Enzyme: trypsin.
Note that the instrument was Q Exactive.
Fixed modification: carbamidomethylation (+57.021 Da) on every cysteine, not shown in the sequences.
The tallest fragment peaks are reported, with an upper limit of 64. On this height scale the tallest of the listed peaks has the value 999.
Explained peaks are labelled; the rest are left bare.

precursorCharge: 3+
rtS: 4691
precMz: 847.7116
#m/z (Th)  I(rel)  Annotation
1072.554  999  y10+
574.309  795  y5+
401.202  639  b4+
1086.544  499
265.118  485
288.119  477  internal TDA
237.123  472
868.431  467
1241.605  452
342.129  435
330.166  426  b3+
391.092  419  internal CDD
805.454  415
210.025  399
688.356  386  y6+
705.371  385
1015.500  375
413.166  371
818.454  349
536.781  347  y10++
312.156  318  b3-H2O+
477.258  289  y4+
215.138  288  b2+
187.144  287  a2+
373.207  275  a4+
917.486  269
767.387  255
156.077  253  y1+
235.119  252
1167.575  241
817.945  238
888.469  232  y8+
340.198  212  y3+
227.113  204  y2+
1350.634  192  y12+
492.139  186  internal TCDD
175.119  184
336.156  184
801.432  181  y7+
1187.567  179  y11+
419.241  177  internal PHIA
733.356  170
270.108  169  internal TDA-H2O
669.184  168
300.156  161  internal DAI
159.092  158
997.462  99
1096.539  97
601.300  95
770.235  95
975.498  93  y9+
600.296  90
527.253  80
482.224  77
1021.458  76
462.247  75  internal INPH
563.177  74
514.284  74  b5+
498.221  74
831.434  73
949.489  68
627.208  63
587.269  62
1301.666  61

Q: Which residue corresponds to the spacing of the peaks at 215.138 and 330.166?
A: The step is 115.028; aspartate (D) has residue mass 115.027 and matches it.

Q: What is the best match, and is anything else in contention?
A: LTDAIDATCDDYDPSSINPHIAH (firm, 99%)

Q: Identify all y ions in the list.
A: y1, y2, y3, y4, y5, y6, y7, y8, y9, y10, y11 and y12.

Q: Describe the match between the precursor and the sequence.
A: The error is +0.2 ppm relative to the theoretical m/z of 847.7115.

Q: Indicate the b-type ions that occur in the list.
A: b2, b3, b4 and b5.

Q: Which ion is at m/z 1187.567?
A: You are looking at y11+ at m/z 1187.567, which corresponds to the last 11 residues (DPSSINPHIAH), charge 1+.